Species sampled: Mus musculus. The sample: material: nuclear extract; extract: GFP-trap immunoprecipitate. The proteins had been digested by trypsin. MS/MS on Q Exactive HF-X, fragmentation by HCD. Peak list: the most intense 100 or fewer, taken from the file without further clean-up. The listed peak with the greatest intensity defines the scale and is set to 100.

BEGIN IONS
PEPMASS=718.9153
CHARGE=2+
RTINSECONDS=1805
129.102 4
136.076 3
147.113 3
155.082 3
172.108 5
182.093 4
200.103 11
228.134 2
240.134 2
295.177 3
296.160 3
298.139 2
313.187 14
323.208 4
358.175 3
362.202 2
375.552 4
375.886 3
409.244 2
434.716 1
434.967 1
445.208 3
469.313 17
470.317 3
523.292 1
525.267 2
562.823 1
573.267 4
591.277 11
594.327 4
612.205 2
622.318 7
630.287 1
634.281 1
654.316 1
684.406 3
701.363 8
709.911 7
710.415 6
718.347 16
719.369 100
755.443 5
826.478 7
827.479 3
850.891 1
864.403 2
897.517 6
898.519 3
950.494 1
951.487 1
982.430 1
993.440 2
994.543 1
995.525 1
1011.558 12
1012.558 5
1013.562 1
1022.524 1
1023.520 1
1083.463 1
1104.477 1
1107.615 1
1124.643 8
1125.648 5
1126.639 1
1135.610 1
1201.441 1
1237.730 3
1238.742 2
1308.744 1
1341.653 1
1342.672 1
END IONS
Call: QAIINAAASQPPKK [high]
Molecular formula: C63H109N19O19
Mass error: +0.9 ppm
Matched intensity: 45%
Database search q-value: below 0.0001
Measured neutral mass: 1435.816 Da
Peak labels: 129.10: y1-H2O; 147.11: y1; 172.11: a2; 182.09: b2-H2O; 200.10: b2; 228.13: int(IN); 295.18: b3-H2O; 296.16: b3-NH3; 313.19: b3; 323.21: int(PPK); 358.18: int(AASQ); 409.24: b4-NH3; 469.31: y4; 470.32: y4 isotope; 523.29: b5-NH3; 562.82: y11 2+; 594.33: b6-NH3; 684.41: y6; 709.91: precursor-H2O 2+; 710.42: precursor-H2O 2+ isotope; 755.44: y7; 826.48: y8; 827.48: y8 isotope; 897.52: y9; 898.52: y9 isotope; 1011.56: y10; 1012.56: y10 isotope; 1013.56: y10 2nd isotope; 1107.62: y11-NH3; 1124.64: y11; 1125.65: y11 isotope; 1237.73: y12; 1238.74: y12 isotope